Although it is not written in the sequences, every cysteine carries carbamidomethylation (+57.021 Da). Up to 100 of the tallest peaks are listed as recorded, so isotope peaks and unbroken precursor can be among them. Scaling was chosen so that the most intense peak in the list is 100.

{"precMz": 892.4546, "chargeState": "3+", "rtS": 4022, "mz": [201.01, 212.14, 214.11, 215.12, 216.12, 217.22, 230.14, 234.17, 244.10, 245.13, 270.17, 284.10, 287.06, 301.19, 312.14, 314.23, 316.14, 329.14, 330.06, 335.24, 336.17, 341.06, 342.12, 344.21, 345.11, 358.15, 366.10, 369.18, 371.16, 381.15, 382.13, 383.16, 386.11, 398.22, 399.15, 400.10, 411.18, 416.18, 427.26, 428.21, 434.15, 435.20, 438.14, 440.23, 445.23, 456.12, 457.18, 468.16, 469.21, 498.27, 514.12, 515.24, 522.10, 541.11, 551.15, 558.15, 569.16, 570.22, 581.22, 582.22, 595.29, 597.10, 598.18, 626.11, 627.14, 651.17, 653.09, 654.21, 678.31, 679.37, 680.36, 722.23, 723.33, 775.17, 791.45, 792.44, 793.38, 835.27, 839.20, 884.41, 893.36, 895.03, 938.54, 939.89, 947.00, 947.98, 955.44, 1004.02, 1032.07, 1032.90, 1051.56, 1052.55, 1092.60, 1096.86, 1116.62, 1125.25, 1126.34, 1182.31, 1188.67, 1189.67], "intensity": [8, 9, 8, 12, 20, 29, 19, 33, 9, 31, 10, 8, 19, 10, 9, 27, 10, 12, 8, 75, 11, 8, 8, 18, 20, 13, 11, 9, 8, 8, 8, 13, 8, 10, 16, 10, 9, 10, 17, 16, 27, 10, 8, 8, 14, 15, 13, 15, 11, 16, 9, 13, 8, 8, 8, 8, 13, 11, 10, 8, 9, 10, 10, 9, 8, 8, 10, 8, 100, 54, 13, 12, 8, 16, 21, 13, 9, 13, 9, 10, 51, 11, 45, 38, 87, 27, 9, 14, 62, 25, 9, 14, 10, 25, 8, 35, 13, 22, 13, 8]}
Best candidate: VVDNGEGISQEMLDHIFLPFVTSK
Confidence: confident, 99%
Close rivals: none
Modifications: none
Molecular formula: C120H187N29O38S
Calculated monoisotopic mass: 2674.3313 Da
Error: +4.0 ppm
Cleavages seen: 9 of 23
Protein's organism: Bacillus subtilis
Observed mass: 2674.342 Da
Peaks accounted for: 234.17 y2+; 335.24 y3+; 678.31 y6+; 791.45 y7+; 938.54 y8+; 1051.56 y9+; 1188.67 y10+; 839.20 y14++; 314.23 b3+; 216.12 y2-H2O+; 411.18 b4-NH3+; 679.37 y6+ M+1; 792.44 y7+ M+1; 1189.67 y10+ M+1

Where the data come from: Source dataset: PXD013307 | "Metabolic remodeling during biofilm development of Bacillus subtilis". Source species: Bacillus subtilis subsp. subtilis NCIB 3610 = ATCC 6051 = DSM 10. Recorded for this sample: strain: NCIB 3610; material: pellicle biofilm cells; time: 32 h. The peptides come from proteins digested with trypsin. The spectra were recorded with HCD fragmentation. Low-resolution MS/MS; allow 0.5 m/z on fragment masses.